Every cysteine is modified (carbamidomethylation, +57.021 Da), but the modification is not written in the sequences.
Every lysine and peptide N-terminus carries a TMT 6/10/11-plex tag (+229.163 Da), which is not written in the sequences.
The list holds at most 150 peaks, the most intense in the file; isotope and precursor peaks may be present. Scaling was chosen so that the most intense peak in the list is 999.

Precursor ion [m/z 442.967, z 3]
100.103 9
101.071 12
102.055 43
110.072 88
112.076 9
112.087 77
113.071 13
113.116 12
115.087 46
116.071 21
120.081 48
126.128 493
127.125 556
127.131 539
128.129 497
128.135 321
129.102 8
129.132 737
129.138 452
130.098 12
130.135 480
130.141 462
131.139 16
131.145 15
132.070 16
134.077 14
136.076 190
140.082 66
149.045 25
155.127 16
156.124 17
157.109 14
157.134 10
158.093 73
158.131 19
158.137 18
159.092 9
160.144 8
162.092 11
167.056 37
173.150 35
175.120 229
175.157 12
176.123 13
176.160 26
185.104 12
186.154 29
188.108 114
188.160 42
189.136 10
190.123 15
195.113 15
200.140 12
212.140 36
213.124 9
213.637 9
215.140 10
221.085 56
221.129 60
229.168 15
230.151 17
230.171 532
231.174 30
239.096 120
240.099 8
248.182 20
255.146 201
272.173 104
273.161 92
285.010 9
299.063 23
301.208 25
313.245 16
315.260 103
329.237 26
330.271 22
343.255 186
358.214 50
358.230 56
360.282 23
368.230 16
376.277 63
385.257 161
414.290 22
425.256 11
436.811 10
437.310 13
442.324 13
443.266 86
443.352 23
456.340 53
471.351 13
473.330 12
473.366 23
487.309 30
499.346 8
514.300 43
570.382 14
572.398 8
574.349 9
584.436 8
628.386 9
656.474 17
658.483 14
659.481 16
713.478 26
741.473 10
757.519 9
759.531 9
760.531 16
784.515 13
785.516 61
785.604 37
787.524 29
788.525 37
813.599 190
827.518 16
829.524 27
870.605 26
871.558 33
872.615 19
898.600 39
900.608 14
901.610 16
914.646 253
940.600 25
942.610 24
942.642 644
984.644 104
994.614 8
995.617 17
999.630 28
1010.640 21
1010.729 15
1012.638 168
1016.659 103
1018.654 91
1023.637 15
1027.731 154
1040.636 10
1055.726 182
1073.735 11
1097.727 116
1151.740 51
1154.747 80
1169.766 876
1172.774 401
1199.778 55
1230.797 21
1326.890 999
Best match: LLKELPR
Confidence in the match: 0.99
Formula: C56[13C]8H113N13[15N]2O14
Calculated monoisotopic mass: 1325.8801 Da
Share of listed intensity explained: 66%
Bond coverage: 6 of 6
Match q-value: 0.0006
Source protein: PDZ domain-containing protein GIPC1 (GIPC1, O14908)
Taxon: Homo sapiens
Labelled peaks:
m/z 175.120: y1
m/z 272.173: y2
m/z 385.257: y3
m/z 514.300: y4
m/z 871.558: y5
m/z 984.644: y6
m/z 343.255: b1
m/z 456.340: b2
m/z 813.599: b3
m/z 942.642: b4
m/z 1055.726: b5
m/z 157.109: y1-H2O
m/z 158.093: y1-NH3
m/z 255.146: y2-NH3
m/z 368.230: y3-NH3
m/z 315.260: a1
m/z 785.604: a3
m/z 914.646: a4
m/z 1027.731: a5
m/z 1326.890: prec
m/z 713.478: int(LKEL)
m/z 102.055: imm E
m/z 112.087: imm R-NH3
m/z 230.171: tag ion
m/z 126.128: tag reporter
m/z 127.125: tag reporter
m/z 127.131: tag reporter
m/z 128.129: tag reporter
m/z 128.135: tag reporter
m/z 129.132: tag reporter
m/z 129.138: tag reporter
m/z 130.135: tag reporter
m/z 130.141: tag reporter
m/z 131.139: tag reporter
m/z 131.145: tag reporter
m/z 176.123: y1 isotope
m/z 231.174: tag ion isotope

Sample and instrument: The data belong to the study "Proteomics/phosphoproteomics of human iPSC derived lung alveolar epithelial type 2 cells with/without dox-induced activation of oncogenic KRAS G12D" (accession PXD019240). Sample species: Homo sapiens. Sample details: strain: iPSC line with NKX2-1 GFP and SFTPC tdTomato reporters; material: iPSC-derived alveolar epithelial type 2 cells; genotype: doxycycline-inducible KRAS G12D in AAVS1; extract: whole proteome; tmt mix: doxycycline vs vehicle. The peptides result from digestion with trypsin. The instrument used was Q Exactive HF-X. Peaks come from MaxQuant's processed lists, in which most multiply charged fragments are given as 1+.